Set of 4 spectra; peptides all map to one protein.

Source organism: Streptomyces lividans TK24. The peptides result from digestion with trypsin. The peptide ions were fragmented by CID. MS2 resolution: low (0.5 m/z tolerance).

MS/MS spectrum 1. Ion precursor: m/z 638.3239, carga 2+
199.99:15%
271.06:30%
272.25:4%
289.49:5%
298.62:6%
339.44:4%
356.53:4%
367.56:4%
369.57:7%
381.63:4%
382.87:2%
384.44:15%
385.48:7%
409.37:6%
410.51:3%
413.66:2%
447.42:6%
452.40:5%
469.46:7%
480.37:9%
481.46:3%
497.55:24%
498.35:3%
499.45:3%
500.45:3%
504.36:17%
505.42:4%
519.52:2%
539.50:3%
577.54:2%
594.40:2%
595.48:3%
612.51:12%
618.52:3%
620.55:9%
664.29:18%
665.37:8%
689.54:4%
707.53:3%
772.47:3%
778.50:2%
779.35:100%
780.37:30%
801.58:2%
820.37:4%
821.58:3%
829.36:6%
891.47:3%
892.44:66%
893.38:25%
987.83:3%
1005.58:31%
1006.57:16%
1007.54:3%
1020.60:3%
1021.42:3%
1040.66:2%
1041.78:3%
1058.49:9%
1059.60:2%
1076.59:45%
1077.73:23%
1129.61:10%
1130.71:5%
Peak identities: b2 = 199.99, b3 = 271.06, b4 = 384.44, y5 = 447.42, a5 = 469.46, b5-NH3 = 480.37, b5-NH3+i = 481.46, b5 = 497.55, y6 = 504.36, y6+i = 505.42, b6-H2O = 594.40, b6-NH3 = 595.48, b6 = 612.51, y7 = 664.29, y7+i = 665.37, b7 = 772.47, y8 = 779.35, y8+i = 780.37, b8 = 829.36, y9 = 892.44, y9+i = 893.38, y10 = 1005.58, y10+i = 1006.57, b11-H2O = 1040.66, b11 = 1058.49, y11 = 1076.59, y11+i = 1077.73, b12 = 1129.61, b12+i = 1130.71
Suggested sequence: AQALLDC[Carbamidomethyl]GSAAAK, probability 0.99

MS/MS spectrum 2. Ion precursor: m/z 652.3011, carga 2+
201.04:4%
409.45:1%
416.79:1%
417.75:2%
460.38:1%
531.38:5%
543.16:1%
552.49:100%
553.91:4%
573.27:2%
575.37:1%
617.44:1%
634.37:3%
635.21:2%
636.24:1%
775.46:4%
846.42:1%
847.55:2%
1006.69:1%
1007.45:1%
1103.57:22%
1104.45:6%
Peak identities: b2 = 201.04, y4 = 531.38, y9²⁺ = 552.49, y6 = 775.46, y9 = 1103.57, y9+i = 1104.45
Suggested sequence: TVPC[Carbamidomethyl]AEDDLQR, probability 0.99

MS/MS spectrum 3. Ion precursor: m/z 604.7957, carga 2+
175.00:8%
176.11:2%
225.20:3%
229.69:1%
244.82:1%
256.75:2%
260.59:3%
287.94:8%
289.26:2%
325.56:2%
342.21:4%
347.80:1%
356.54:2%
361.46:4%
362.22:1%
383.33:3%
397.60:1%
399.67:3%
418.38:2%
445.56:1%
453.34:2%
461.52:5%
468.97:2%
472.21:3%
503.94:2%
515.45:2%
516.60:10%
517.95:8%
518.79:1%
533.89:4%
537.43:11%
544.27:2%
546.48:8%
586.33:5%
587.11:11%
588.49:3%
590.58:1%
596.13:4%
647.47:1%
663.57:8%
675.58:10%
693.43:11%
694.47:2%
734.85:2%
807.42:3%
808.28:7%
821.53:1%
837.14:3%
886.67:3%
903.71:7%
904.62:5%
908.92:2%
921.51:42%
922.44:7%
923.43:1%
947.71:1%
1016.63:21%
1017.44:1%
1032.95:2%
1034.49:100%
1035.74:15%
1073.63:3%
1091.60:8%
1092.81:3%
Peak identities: y4-H2O = 383.33, y5 = 516.60, b6 = 546.48, y6 = 663.57, b7-H2O = 675.58, b7 = 693.43, b7+i = 694.47, b8 = 808.28, b9 = 921.51, b9+i = 922.44, b10-H2O = 1016.63, b10-H2O+i = 1017.44, b10 = 1034.49, b11-H2O = 1073.63, b11 = 1091.60
Suggested sequence: QDGSGTFDLIGV, probability 0.99

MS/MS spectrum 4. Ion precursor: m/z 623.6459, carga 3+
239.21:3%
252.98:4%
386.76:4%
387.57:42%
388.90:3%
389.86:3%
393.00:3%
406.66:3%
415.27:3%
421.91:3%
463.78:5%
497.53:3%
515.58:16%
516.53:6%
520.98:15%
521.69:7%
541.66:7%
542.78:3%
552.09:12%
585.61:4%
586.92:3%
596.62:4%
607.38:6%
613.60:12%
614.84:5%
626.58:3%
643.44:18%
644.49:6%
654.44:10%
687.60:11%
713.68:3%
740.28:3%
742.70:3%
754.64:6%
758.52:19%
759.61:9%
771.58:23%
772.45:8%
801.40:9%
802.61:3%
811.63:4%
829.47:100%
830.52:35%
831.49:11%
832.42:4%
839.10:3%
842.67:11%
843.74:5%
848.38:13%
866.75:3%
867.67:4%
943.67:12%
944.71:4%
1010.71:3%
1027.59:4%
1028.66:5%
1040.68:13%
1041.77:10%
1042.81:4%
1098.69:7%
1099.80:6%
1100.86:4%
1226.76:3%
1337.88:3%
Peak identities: y3 = 387.57, b9²⁺ = 415.27, y7²⁺ = 421.91, y4-H2O = 497.53, y4 = 515.58, y4+i = 516.53, y9²⁺ = 520.98, y16³⁺ = 552.09, y5-NH3 = 626.58, y5 = 643.44, y5+i = 644.49, b7 = 687.60, y6-NH3 = 754.64, b8 = 758.52, b8+i = 759.61, y6 = 771.58, y6+i = 772.45, b9 = 829.47, b9+i = 830.52, y7 = 842.67, y7+i = 843.74, b17²⁺ = 848.38, y8 = 943.67, y8+i = 944.71, b11 = 1027.59, y9 = 1040.68, y9+i = 1041.77, b12 = 1098.69, b12+i = 1099.80, b13 = 1226.76
Suggested sequence: TDDRAGAAAPTAQQKPDR, probability 0.99

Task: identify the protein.
Secreted protein (SLIV_36430, A0ABN4ELR6).

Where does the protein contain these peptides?
AQALLDCGSAAAK (220-232), TDDRAGAAAPTAQQKPDR (233-250), TVPCAEDDLQR (361-371), QDGSGTFDLIGV (414-425).

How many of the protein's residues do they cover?
They account for 54 of the protein's 425 residues (13%).